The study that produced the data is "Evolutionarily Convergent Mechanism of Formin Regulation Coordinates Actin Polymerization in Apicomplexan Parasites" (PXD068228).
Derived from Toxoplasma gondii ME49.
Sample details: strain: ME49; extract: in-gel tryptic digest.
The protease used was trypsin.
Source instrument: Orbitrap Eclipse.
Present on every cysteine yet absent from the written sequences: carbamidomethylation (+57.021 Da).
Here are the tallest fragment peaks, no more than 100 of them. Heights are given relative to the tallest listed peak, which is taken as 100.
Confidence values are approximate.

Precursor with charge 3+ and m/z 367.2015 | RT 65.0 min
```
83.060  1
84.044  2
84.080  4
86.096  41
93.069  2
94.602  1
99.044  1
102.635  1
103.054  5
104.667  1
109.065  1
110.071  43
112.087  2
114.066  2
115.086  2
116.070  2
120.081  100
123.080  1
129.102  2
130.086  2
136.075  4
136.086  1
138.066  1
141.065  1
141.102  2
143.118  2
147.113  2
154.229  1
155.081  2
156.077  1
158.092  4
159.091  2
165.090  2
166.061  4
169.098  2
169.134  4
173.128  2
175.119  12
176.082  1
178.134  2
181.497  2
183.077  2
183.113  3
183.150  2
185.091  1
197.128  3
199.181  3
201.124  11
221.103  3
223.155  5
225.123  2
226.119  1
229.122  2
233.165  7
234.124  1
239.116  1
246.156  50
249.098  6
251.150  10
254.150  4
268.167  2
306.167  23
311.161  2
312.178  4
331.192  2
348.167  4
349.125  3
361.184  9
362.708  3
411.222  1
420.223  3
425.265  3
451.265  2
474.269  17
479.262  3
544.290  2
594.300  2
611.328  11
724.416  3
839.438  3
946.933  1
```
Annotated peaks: immonium F at 120.081 | y2 at 246.156 | immonium H at 110.071 | immonium L/I at 86.096 | y5++ at 306.167 | y4 at 474.269 | y1 at 175.119 | y5 at 611.328 | int(LH) at 251.150 | y3 at 361.184 | a2 at 233.165 | int(LH-CO) at 223.155 | y1-NH3 at 158.092 | y7 at 839.438 | int(LDLH) at 479.262 | y7++ at 420.223 | y6 at 724.416 | y6++ at 362.708 | y4-NH3++ at 229.122 | y5-NH3 at 594.300 | immonium R-NH3 at 112.087 | y7-H2O++ at 411.222
Call: FLDLHLDAR
Reliability: secure, 99%
Other possibilities: none
PTMs: none
Theoretical neutral mass: 1098.5822 Da
Precursor error: +0.4 ppm
Bonds covered: 7 of 8
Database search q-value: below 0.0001
Source protein: Uncharacterized protein (TGME49_258970, S8F418)
Precursor neutral mass: 1098.583 Da